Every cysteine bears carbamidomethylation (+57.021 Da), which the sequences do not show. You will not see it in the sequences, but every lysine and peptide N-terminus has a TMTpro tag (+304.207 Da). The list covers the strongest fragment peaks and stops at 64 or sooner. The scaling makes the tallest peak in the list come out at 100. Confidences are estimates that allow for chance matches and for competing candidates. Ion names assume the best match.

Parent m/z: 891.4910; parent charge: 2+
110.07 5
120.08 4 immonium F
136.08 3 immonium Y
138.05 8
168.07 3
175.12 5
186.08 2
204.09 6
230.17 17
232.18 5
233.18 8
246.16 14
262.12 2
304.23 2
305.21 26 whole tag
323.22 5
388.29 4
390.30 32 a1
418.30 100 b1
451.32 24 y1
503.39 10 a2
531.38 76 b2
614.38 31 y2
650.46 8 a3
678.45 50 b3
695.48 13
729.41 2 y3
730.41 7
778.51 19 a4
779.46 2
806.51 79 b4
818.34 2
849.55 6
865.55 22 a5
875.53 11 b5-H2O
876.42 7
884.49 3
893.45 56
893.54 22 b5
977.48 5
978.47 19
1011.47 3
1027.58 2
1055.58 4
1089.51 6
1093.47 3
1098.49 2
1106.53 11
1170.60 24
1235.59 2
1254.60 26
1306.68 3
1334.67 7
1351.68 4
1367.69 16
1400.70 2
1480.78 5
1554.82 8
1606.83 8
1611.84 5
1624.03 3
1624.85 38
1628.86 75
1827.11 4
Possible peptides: {"LIFQSCDYK": "99%"}
Calculated mass: 1780.9679 Da | Precursor error: -0.2 ppm | Explained intensity: 52% | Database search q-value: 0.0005 | Observed mass: 1780.967 Da

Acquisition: The analysed material came from Rattus norvegicus. The sample: material: hippocampus; time: young adult (8 weeks old at start); tmt mix: ethanol gavage and water gavage rats; fraction: 16. The protein sample was treated with trypsin for digestion. Acquisition instrument: Q Exactive HF.